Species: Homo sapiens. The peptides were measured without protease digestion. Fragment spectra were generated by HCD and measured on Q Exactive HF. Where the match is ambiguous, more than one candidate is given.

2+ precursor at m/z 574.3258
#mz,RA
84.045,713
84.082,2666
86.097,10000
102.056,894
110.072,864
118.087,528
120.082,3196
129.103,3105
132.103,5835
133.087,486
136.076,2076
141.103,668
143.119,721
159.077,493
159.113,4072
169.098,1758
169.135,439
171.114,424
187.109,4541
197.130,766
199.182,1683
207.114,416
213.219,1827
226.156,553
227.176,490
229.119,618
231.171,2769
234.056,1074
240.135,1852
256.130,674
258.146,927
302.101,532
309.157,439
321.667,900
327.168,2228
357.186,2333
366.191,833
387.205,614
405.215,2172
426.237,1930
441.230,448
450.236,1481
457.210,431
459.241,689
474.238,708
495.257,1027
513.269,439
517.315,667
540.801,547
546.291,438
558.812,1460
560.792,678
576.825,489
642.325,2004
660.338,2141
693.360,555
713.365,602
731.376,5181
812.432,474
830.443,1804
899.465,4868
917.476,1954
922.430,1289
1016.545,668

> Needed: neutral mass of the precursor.
Neutral mass: 1146.637 Da; formula: (m/z − 1.00728) × 2.

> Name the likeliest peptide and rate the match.
KEFPASAVSVL
Estimated confidence: 0.99

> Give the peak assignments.
84.045 = Imm-E-H2O, 84.082 = Imm-K-NH3, 86.097 = Imm-L/I, 102.056 = Imm-E, 120.082 = Imm-F, 132.103 = y1, 141.103 = internal PA-CO, 143.119 = internal AV-CO, 159.077 = internal AS, 159.113 = internal VS-CO, 169.098 = internal PA, 171.114 = internal AV, 187.109 = internal VS, 231.171 = y2, 240.135 = b2-H2O, 256.130 = internal PAS, 258.146 = b2, 321.667 = b6-H2O^2, 327.168 = internal PASA, 357.186 = b7-H2O^2, 366.191 = b7^2, 387.205 = b3-H2O, 405.215 = b3, 426.237 = internal PASAV, 450.236 = b9-H2O^2, 459.241 = b9^2, 513.269 = internal PASAVS, 642.325 = b6-H2O, 660.338 = b6, 713.365 = b7-H2O, 731.376 = b7, 812.432 = b8-H2O, 830.443 = b8, 899.465 = b9-H2O, 917.476 = b9, 1016.545 = b10

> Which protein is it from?
Golgi-associated kinase 1B (GASK1B, Q6UWH4), residues 450 to 460.

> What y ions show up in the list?
y1 and y2.

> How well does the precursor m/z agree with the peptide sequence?
The calculated m/z is 574.3215, so the error is +7.5 ppm.

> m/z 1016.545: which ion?
Assignment for m/z 1016.545: b10, i.e. the first 10 residues (KEFPASAVSV), charge 1+.